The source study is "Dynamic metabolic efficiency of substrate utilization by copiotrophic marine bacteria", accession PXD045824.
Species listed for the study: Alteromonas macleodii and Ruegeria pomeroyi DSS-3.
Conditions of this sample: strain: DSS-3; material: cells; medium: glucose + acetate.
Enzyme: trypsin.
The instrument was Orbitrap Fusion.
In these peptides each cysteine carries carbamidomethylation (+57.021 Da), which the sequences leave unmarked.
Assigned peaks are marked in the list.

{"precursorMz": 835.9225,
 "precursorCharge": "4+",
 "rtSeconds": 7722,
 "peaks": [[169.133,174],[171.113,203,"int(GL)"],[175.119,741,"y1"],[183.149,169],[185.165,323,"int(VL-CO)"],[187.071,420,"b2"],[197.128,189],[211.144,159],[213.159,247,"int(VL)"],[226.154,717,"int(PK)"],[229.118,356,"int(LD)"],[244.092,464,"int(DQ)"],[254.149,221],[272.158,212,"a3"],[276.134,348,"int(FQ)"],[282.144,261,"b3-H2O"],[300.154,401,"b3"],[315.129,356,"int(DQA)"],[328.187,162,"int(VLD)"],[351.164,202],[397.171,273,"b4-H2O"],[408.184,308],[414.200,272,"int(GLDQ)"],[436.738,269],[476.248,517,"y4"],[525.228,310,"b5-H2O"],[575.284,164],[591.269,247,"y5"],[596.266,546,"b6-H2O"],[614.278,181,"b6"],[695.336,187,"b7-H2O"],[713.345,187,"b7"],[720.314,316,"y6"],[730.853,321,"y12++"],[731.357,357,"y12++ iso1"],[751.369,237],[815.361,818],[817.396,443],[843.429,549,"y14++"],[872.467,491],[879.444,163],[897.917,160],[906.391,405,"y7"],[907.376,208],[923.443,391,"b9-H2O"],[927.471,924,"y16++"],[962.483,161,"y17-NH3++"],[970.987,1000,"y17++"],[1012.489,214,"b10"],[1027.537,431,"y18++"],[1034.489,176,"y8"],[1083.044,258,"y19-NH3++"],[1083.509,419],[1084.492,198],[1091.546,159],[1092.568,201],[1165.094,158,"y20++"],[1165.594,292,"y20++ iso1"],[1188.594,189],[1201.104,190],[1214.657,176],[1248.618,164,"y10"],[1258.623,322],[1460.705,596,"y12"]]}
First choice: EGLDQAVLDAFQISPAPKPDLTKWEDVSDR (prob. 99%)
Modified residues: none
Mass error: -0.4 ppm
Cleavages seen: 17 of 29
Source protein: CTP synthase (pyrG, Q5LTV0)
Protein positions: 253-282